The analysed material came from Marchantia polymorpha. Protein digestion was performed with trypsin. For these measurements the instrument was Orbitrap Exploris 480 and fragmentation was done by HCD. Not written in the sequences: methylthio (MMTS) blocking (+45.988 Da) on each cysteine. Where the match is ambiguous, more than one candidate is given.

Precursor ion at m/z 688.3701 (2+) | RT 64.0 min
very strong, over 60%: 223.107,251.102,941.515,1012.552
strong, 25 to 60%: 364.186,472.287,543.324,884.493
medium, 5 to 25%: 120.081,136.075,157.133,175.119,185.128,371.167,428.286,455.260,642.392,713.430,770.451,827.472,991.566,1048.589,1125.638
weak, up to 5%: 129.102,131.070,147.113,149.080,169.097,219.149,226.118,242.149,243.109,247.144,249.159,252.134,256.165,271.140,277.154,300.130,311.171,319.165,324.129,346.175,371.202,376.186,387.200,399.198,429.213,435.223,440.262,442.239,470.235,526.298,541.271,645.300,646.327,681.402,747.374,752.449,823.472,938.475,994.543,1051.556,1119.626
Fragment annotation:
175.119	y1 +R
472.287	y4 +PSI
543.324	y5 +A
642.392	y6 +V
713.430	y7 +A
770.451	y8 +G
827.472	y9 +G
884.493	y10 +G
941.515	y11 +G
1012.552	y12 +A
1125.638	y13 +L
251.102	b2 +SY
364.186	b3 +L
435.223	b4 +A
455.260	y4-NH3
526.298	y5-NH3
994.543	y12-H2O
346.175	b3-H2O
645.300	b8-H2O
223.107	a2
157.133	internal-LA-CO
169.097	internal-AP
185.128	internal-LA
242.149	internal-LAG
243.109	internal-AGGG
249.159	internal-YL-CO
277.154	internal-YL
136.075	immonium Y
Best match: SYLAGGGGAVAPSIR
Assignment confidence: secure
PTMs: none
Molecular formula: C60H98N18O19
Theoretical neutral mass: 1374.7256 Da
Error: +0.1 ppm
Backbone bonds with an ion: 11 of 14